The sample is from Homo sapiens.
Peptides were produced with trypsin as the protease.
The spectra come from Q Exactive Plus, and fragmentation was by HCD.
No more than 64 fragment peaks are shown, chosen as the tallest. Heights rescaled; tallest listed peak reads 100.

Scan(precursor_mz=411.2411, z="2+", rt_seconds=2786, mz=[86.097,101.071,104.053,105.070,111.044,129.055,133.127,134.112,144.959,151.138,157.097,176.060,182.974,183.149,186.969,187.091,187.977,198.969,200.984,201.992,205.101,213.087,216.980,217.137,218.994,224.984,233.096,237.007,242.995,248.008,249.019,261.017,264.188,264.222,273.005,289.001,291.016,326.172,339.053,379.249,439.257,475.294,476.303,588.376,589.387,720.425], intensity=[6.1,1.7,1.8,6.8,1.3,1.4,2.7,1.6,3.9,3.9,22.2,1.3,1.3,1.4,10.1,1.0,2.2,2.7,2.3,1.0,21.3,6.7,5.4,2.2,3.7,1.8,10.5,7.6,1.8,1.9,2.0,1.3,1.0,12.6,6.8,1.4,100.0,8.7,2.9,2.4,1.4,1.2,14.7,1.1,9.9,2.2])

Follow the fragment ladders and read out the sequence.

Charge 2+ and m/z 411.2411 put the neutral mass of the precursor at 820.468 Da.

For the y series, read from the C-terminus and start from water plus a proton (19.018):
y1 151.138: +132.120 = K(+4.03)
y2 264.222: +113.084 = L/I
y3 379.249: +115.027 = D
y4 476.303: +97.054 = P
y5 589.387: +113.084 = L/I
y6 720.425: +131.038 = M
From the end of the y ladder to the whole peptide (MH+): 101.05 = T

So the match is TMLPDLK(+4.03), and its mass works out to 820.467 Da. The masses do not tell L from I, so that choice is not read from the ladders.

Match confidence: very strong, 99%
Ion assignments:
y1 151.138
y2 264.222
y3 379.249
y4 476.303
y5 589.387
y6 720.425
b2 233.096
y1-H2O 133.127
y1-NH3 134.112
a2 205.101
internal-LPD 326.172
internal-LPDL 439.257
immonium L/I 86.097
immonium M 104.053